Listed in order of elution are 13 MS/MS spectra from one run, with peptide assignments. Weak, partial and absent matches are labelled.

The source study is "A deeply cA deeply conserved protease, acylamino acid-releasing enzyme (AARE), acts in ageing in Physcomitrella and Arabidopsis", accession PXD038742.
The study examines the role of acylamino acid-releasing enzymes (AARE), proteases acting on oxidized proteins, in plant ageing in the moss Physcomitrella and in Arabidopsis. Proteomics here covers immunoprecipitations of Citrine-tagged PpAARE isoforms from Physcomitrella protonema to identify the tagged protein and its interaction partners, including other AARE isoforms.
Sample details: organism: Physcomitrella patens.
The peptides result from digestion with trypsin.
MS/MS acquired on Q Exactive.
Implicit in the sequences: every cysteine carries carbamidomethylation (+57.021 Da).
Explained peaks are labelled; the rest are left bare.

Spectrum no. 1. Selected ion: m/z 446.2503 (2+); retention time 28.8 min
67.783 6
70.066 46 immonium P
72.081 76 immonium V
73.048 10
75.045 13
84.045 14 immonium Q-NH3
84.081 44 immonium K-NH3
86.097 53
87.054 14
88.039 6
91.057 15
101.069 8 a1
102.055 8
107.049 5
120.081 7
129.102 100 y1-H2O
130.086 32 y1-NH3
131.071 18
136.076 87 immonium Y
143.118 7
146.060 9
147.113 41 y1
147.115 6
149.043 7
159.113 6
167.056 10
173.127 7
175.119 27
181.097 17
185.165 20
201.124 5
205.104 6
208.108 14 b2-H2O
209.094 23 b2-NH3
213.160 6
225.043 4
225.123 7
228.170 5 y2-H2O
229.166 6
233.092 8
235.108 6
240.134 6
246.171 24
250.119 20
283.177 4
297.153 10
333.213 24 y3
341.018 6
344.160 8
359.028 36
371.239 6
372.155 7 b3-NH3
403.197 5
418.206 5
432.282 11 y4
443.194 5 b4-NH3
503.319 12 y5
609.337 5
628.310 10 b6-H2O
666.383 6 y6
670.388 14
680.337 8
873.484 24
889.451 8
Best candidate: QPYAVSVK
Certainty: 95%
Monoisotopic mass: 890.4862 Da | Neutral mass: 890.486 Da

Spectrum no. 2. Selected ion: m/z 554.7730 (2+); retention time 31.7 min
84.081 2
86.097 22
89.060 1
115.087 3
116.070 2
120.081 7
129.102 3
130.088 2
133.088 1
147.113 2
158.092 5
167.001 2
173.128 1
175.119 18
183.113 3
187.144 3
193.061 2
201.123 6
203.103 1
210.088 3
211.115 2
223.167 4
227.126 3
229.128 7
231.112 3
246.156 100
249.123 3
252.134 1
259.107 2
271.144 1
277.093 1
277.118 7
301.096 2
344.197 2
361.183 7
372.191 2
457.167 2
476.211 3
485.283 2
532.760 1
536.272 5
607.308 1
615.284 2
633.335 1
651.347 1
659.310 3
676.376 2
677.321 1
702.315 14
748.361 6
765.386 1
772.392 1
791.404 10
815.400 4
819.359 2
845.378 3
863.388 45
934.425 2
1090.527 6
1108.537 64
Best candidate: unidentified
Neutral mass: 1107.531 Da

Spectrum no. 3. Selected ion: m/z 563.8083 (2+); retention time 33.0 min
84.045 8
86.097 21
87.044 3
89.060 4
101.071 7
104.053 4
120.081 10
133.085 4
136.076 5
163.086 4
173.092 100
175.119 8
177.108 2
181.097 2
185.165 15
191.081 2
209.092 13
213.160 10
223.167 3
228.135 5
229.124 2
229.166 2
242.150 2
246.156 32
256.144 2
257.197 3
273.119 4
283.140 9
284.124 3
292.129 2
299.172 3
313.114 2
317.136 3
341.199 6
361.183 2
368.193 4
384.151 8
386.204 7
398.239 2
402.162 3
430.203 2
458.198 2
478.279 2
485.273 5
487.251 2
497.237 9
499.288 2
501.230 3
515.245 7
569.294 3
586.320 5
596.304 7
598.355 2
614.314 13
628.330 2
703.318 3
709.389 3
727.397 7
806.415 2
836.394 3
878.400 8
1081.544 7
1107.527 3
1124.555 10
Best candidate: not identified
Neutral mass: 1125.602 Da

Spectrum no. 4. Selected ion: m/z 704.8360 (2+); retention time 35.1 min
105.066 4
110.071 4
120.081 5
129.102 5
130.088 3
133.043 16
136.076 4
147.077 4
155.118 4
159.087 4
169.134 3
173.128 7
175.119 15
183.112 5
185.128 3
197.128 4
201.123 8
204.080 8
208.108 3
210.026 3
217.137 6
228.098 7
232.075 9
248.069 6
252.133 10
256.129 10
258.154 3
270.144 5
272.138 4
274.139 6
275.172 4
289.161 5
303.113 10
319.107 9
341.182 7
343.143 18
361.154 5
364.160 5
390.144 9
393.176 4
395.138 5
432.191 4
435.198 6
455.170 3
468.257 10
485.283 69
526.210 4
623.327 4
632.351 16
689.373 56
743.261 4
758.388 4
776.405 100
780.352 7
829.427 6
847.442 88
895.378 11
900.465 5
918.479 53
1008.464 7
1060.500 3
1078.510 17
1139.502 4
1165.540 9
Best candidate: not identified
Neutral mass: 1407.657 Da

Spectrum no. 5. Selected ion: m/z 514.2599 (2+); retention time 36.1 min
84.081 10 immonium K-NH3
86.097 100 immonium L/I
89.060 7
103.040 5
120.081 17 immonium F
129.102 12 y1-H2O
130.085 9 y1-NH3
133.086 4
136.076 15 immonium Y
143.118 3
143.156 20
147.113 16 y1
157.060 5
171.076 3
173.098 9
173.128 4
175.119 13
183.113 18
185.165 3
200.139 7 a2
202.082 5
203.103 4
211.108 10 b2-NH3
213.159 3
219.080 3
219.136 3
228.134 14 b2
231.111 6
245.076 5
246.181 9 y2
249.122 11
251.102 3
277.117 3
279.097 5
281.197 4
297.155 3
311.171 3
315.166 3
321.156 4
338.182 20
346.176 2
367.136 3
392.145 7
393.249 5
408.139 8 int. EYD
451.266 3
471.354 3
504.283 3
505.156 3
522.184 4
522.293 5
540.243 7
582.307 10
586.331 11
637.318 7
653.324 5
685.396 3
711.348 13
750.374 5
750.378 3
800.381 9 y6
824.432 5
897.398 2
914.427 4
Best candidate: NIFEYDVK
Certainty: 70%
Neutral mass: 1026.505 Da

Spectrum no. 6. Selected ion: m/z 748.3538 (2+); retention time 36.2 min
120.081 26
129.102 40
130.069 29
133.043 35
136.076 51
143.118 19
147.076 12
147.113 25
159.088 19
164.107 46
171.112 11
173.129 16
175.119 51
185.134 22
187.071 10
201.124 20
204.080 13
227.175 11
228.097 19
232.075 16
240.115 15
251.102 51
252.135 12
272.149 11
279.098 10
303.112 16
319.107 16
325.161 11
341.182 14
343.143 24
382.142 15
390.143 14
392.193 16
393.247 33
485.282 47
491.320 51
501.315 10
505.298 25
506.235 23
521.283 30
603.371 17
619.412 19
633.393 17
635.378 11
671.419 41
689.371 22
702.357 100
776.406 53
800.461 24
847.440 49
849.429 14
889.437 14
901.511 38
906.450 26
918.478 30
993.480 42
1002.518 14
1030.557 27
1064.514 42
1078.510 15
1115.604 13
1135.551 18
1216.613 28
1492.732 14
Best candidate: no peptide assigned
Neutral mass: 1494.693 Da
Several fragments fit a peptide of similar m/z: DYGEETEGLNIVR [z=2] - 175.119 (y1); 279.098 (b2); 501.315 (y4); 671.419 (y6); 800.461 (y7); 901.511 (y8); 1030.557 (y9); 1216.613 (y11)

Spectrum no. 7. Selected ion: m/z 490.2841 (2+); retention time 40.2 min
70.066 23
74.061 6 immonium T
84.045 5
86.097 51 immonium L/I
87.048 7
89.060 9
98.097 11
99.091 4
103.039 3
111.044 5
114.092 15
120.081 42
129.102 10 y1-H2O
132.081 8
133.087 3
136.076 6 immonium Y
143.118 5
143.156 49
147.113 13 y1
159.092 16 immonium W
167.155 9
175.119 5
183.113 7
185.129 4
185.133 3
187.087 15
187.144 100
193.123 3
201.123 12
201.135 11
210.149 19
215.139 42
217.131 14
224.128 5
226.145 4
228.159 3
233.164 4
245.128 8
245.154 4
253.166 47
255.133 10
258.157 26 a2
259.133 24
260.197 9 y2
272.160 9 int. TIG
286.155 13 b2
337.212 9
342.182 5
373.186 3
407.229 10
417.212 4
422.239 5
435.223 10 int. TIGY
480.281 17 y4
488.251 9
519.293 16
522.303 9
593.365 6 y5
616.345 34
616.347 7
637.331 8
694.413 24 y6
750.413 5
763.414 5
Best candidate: VWTIGYIK
Certainty: 80%
Neutral mass: 978.554 Da

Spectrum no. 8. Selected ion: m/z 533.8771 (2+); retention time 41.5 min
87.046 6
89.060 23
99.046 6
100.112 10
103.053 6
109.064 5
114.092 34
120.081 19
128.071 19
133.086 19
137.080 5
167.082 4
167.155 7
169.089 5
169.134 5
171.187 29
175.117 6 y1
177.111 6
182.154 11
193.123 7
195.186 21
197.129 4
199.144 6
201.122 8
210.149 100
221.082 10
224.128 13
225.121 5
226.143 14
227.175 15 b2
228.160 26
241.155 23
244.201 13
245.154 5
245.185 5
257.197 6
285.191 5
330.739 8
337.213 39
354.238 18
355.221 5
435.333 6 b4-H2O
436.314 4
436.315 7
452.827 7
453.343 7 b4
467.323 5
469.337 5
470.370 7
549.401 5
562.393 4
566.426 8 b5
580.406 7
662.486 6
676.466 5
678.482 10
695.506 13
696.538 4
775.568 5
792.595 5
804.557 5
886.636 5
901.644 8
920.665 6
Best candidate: LLLLLGRLR
Certainty: 60%
Neutral mass: 1065.740 Da

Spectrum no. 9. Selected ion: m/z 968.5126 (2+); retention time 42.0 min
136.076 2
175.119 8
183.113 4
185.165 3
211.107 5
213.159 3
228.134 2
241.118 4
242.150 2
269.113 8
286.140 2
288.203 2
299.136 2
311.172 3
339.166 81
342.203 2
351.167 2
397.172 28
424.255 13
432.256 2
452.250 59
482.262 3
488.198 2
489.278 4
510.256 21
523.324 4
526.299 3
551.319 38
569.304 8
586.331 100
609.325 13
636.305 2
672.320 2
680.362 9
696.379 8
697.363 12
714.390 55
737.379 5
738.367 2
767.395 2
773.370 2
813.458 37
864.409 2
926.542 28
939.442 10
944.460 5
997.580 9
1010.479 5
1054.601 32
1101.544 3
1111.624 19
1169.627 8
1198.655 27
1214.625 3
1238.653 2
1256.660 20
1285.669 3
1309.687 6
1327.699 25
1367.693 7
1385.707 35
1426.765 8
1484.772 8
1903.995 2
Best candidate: no peptide assigned
Neutral mass: 1935.011 Da

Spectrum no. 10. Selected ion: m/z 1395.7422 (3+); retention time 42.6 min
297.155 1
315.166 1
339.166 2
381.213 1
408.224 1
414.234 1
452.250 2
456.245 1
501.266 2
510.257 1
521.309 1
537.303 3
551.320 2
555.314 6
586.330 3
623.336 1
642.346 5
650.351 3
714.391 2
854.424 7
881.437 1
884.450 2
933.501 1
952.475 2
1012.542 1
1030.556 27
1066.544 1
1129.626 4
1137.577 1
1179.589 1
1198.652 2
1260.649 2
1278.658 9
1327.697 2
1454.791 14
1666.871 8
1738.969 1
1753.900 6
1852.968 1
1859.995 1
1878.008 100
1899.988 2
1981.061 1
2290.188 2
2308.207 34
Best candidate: unknown
Neutral mass: 4184.205 Da

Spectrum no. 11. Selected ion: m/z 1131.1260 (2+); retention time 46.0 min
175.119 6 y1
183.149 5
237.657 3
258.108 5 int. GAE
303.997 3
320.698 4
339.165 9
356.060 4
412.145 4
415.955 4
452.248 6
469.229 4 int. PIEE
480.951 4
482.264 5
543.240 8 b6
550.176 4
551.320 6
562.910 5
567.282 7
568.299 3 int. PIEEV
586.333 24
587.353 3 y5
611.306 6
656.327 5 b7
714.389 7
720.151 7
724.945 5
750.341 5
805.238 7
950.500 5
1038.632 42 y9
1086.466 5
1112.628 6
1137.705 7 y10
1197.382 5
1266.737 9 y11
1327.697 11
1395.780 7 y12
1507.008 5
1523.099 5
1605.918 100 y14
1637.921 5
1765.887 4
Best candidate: GDLGAELPIEEVPLLQGEIIR
Certainty: 90%
Monoisotopic mass: 2260.2315 Da | Neutral mass: 2260.237 Da

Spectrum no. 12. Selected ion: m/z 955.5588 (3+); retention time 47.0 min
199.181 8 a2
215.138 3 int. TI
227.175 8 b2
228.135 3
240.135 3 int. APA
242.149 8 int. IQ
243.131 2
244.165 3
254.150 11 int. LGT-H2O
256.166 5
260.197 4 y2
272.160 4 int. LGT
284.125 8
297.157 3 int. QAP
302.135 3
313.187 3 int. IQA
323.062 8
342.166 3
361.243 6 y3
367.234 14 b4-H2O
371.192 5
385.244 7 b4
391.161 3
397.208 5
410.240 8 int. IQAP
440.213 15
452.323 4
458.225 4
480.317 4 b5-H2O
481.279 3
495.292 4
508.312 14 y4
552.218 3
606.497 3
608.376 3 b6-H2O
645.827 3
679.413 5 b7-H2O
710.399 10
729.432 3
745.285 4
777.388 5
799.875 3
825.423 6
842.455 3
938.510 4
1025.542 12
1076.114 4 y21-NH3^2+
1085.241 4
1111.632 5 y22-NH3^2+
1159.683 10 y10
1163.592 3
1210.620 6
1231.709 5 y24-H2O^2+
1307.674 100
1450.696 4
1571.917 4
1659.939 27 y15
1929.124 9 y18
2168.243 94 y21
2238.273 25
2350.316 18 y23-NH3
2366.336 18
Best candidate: LLGTIQAPAAGLVSTLQAPARDLVFTLK
Certainty: 90%
Monoisotopic mass: 2863.6535 Da | Neutral mass: 2863.655 Da

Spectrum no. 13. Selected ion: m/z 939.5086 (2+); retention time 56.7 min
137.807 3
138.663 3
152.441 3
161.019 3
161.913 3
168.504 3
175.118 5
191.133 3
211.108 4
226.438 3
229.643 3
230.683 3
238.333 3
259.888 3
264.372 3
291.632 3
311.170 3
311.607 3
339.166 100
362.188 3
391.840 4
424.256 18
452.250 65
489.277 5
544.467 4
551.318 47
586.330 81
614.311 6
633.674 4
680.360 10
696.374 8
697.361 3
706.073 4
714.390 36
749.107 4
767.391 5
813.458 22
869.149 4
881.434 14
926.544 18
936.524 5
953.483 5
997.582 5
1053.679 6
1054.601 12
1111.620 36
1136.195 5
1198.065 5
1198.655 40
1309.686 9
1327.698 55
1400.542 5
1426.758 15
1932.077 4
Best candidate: unassigned
Neutral mass: 1877.003 Da